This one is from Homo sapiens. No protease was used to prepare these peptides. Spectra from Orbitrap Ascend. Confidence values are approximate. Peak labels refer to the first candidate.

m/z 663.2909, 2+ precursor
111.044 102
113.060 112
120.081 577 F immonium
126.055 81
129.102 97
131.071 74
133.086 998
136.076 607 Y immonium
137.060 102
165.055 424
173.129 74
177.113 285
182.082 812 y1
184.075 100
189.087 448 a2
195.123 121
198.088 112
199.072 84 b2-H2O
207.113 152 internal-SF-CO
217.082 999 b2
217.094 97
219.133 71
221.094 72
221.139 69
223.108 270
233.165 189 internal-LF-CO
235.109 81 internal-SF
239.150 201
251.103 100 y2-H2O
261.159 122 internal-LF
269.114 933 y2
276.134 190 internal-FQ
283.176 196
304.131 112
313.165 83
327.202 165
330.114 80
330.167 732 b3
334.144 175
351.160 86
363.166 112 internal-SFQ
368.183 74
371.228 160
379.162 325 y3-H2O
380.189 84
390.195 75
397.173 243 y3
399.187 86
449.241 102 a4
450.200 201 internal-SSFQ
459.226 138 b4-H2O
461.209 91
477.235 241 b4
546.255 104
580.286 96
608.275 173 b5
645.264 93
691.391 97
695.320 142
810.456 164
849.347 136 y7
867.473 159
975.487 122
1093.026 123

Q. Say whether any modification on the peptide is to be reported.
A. No, nothing to report.

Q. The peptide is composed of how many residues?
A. 11 residues long.

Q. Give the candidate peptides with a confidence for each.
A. SELFMSSFQSY 99%

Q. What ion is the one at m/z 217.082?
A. Assignment for m/z 217.082: b2, i.e. the first 2 residues (SE), charge 1+.

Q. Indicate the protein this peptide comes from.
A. Interleukin-32 (IL32, P24001), residues 202 to 212.

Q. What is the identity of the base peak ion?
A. The ion at m/z 217.082 is b2, corresponding to the first 2 residues (SE), charge 1+.

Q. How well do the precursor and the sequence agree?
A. Using the theoretical m/z of 663.2896, one obtains an error of +2.0 ppm.